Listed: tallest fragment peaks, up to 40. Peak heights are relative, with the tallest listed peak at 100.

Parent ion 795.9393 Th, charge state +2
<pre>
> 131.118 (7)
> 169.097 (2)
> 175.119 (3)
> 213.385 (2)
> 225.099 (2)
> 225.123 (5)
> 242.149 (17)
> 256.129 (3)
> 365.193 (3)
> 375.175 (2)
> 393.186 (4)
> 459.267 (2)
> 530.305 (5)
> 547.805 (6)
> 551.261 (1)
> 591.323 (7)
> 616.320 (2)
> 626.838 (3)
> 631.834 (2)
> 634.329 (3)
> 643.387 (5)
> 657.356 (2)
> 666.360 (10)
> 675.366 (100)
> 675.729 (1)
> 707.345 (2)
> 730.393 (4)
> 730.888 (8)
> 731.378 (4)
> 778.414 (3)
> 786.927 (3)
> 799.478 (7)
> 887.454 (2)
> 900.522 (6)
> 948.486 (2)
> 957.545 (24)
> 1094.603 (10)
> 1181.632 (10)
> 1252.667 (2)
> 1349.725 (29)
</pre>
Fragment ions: y_15 2+ at 675.366, y_15 at 1349.725, y_11 at 957.545, b_2 at 242.149, y_12 at 1094.603, y_13 at 1181.632, y_15-H2O 2+ at 666.360, y_16-NH3 2+ at 730.888, y_9 at 799.478, y_13 2+ at 591.323, y_12 2+ at 547.805, y_10 at 900.522, y_7 at 643.387, b_2-NH3 at 225.123, y_6 at 530.305, internal-PASH at 393.186, y_16-H2O 2+ at 730.393, internal-PAS at 256.129, y_1 at 175.119, y_14 2+ at 626.838, parent-H2O 2+ at 786.927, b_6 at 634.329, y_5 at 459.267, y_14 at 1252.667, b_10 at 948.486, internal-PA at 169.097, b_6-H2O at 616.320, internal-SH at 225.099
Best candidate: IQPASHGTGVIAGGAVR, 99%
Modifications: none; Elemental formula: C68H115N23O21; Bonds covered: 11 of 16; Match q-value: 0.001; Residues whose order the peaks leave open: I1-Q2, G9-V10, G13-V16

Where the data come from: Taxon: Maribacter sp. MAR_2009_72. Experimental condition: strain: MAR_2009_72 (DSM 29384); material: cells; medium: HaHa_100V with 0.3 g/L casamino acids; treatment: galactose; dose: 2 g/L; time: harvest at OD600 0.25. enzyme=trypsin. Mass spectrometer: Q Exactive HF. Fragmentation method: HCD.